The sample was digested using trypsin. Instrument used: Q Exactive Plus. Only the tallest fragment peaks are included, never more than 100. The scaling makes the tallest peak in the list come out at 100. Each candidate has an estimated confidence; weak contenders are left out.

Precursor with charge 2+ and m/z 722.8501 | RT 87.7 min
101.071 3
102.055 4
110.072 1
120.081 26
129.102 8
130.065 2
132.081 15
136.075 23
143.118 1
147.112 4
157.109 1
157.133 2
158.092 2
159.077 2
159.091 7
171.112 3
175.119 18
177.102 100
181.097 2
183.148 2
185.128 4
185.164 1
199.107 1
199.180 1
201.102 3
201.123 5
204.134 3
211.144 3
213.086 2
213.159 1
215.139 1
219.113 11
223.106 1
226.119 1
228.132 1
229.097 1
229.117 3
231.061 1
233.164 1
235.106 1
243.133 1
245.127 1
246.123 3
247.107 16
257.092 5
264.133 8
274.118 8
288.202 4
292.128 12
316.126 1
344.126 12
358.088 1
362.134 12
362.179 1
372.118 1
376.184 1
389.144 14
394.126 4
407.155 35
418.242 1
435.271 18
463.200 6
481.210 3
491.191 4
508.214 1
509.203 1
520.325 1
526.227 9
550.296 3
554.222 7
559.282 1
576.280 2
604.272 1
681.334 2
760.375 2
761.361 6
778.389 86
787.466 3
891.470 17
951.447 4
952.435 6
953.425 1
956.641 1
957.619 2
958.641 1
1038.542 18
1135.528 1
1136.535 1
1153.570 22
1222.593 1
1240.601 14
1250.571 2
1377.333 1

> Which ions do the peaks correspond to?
{"y1 +R": 175.119, "y2 +L": 288.202, "y3 +F": 435.271, "y4 +D": 550.296, "y5 +M": 681.334, "y6 +P": 778.389, "y7 +L": 891.470, "y8 +F": 1038.542, "y9 +D": 1153.570, "y10 +S": 1240.601, "b2 +(+57.02)-FS": 292.128, "b3 +D": 407.155, "b4 +F": 554.222, "y1-H2O": 157.109, "y1-NH3": 158.092, "y3-NH3": 418.242, "y6-H2O": 760.375, "y6-NH3": 761.361, "y9-NH3": 1136.535, "y10-H2O": 1222.593, "b2-H2O": 274.118, "b3-H2O": 389.144, "a1": 177.102, "a2": 264.133, "a4": 526.227, "int. LP-CO": 183.148, "int. LP": 211.144, "int. PMD": 344.126, "int. DFL": 376.184, "int. PMDF": 491.191, "F immonium": 120.081}

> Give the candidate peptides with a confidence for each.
{"(+57.02)-FSDFLPMDFLR": "85%", "other": "15%"}

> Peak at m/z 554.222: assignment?
m/z 554.222 is due to b4, that is, the first 4 residues (FSDF), charge 1+.

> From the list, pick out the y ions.
y1, y2, y3, y4, y5, y6, y7, y8, y9 and y10.

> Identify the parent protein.
Protein fucoxanthin chlorophyll a/c protein (Lhcr4, B7FQE1), residues 71 to 81.

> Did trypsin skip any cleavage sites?
Count: 0.